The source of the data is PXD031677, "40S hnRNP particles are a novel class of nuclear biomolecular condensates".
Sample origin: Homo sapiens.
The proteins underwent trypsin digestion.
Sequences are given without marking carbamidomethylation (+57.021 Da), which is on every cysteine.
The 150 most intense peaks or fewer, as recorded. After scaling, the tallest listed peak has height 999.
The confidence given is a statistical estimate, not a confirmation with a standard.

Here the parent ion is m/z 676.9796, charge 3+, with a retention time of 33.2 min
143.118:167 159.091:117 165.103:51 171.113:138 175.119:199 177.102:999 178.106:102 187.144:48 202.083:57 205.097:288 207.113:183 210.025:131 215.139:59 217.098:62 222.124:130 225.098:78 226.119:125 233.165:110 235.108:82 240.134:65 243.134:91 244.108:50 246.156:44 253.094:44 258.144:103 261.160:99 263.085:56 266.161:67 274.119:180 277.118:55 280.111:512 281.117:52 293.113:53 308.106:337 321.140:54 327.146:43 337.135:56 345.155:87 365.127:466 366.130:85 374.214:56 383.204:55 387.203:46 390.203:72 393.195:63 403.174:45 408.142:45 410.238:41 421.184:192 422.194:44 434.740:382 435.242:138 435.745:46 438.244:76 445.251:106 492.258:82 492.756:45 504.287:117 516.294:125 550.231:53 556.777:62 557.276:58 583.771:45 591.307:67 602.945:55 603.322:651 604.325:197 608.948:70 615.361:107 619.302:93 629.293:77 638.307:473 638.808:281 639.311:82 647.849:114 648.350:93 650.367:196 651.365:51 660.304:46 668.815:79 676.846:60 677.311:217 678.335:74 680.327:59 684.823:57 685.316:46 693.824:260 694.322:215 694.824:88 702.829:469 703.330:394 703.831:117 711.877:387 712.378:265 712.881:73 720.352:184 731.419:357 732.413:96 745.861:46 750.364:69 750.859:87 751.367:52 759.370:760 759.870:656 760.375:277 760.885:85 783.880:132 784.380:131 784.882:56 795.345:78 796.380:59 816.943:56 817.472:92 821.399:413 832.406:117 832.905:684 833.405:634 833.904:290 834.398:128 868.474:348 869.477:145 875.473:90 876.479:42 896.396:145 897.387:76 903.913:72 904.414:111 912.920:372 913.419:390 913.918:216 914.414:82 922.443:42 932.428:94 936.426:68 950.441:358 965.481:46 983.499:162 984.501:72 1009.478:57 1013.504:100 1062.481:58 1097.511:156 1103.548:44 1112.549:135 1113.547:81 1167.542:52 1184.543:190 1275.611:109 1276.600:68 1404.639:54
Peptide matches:
  GFCFLEYEDHKSAAQAR (prob. 99%)
Modifications: only the fixed ones; Calculated monoisotopic mass: 2027.9160 Da; Precursor mass error: +0.5 ppm; Matched intensity: 64%; Bond coverage: 15 of 16; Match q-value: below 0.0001; From protein: Heterogeneous nuclear ribonucleoprotein R (HNRNPR, O43390); Position in protein: 290-306; Protein's organism: Homo sapiens; Order not fixed by the main ion series: G1-F2
Fragment ions: [(175.119, "y1"), (177.102, "a2"), (178.106, "a2 isotope"), (205.097, "b2"), (215.139, "internal-LE-CO"), (225.098, "internal-DH-CO"), (233.165, "internal-FL-CO"), (243.134, "internal-LE"), (246.156, "y2"), (253.094, "internal-DH"), (261.160, "internal-FL"), (266.161, "internal-HK"), (280.111, "internal-FC-CO"), (281.117, "internal-FC-CO isotope"), (293.113, "internal-EY"), (308.106, "internal-FC"), (337.135, "a3"), (365.127, "b3"), (366.130, "b3 isotope"), (374.214, "y3"), (390.203, "internal-FLE"), (408.142, "internal-YED"), (434.740, "y8 2+"), (435.242, "y8 2+ isotope"), (435.745, "y8 2+ 2nd isotope"), (445.251, "y4"), (492.258, "y9 2+"), (492.756, "y9 2+ isotope"), (516.294, "y5"), (550.231, "internal-CFLE"), (556.777, "y10 2+"), (557.276, "y10 2+ isotope"), (603.322, "y6"), (604.325, "y6 isotope"), (608.948, "y15 3+"), (638.307, "y11 2+"), (638.808, "y11 2+ isotope"), (639.311, "y11 2+ 2nd isotope"), (693.824, "y12-H2O 2+"), (694.322, "y12-H2O 2+ isotope"), (694.824, "y12-H2O 2+ 2nd isotope"), (702.829, "y12 2+"), (703.330, "y12 2+ isotope"), (703.831, "y12 2+ 2nd isotope"), (731.419, "y7"), (750.364, "y13-H2O 2+"), (750.859, "y13-NH3 2+"), (751.367, "y13-NH3 2+ isotope"), (759.370, "y13 2+"), (759.870, "y13 2+ isotope"), (760.375, "y13 2+ 2nd isotope"), (832.905, "y14 2+"), (833.405, "y14 2+ isotope"), (833.904, "y14 2+ 2nd isotope"), (834.398, "y14 2+ 3rd isotope"), (868.474, "y8"), (869.477, "y8 isotope"), (903.913, "y15-H2O 2+"), (904.414, "y15-NH3 2+"), (912.920, "y15 2+"), (913.419, "y15 2+ isotope"), (913.918, "y15 2+ 2nd isotope"), (914.414, "y15 2+ 3rd isotope"), (965.481, "y9-H2O"), (983.499, "y9"), (984.501, "y9 isotope"), (1112.549, "y10"), (1113.547, "y10 isotope"), (1275.611, "y11"), (1404.639, "y12")]